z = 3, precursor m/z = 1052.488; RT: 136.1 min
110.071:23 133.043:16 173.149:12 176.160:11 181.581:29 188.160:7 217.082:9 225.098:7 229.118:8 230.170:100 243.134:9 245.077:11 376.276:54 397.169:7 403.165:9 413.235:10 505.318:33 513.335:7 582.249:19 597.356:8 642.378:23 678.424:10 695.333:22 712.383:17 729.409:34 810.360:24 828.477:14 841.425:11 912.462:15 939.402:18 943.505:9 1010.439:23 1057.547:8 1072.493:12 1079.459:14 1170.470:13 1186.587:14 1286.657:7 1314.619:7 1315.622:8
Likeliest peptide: [TMT6plex]-S[Phospho]NALDEAC[Carbamidomethyl]LELSEEVENDVSHEK[TMT6plex]
Chance of being right: 0.99
Runners-up: none found
Chemical formula: C122[13C]8H210N31[15N]2O53PS
Calculated monoisotopic mass: 3154.4419 Da
Bond coverage: 15 of 22
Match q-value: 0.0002
Source protein: Chromatin assembly factor 1 protein WD40 domain, putative (PF3D7_0110700, Q8I238)
Observed mass: 3154.442 Da
Explained peaks: 110.071 (imm(H)); 133.043 (imm(C(cam))); 217.082 (internal-SE); 225.098 (internal-SH); 229.118 (internal-LD); 230.170 (cleaved tag); 243.134 (internal-LE); 245.077 (internal-DE); 376.276 (y1); 397.169 (b1); 403.165 (internal-C[Carbamidomethyl]LE); 413.235 (b2-H3PO4); 505.318 (y2); 582.249 (b3); 597.356 (b4-H3PO4); 642.378 (y3); 695.333 (b4); 712.383 (b5-H3PO4); 729.409 (y4); 810.360 (b5); 828.477 (y5); 841.425 (b6-H3PO4); 912.462 (b7-H3PO4); 939.402 (b6); 943.505 (y6); 1010.439 (b7); 1057.547 (y7); 1072.493 (b8-H3PO4); 1170.470 (b8); 1186.587 (y8); 1314.619 (b10-H3PO4); 1315.622 (b10-H3PO4 iso1)

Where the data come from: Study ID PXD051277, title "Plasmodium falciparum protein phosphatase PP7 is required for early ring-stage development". Species: Plasmodium falciparum 3D7. The sample: strain: 3D7 DiCre PP7-HA:loxP; material: schizonts (saponin-lysed parasite pellet); medium: RPMI 1640 with Albumax II in human erythrocytes; extract: SMOAC phosphopeptide enrichment, basic reversed-phase fractionation; tmt channels: vehicle (DMSO) vs rapamycin-induced PP7 disruption, 5 each; fraction: fraction 4. Protein digestion was performed with trypsin. The mass spectrometer used was Orbitrap Eclipse, with HCD as the fragmentation method.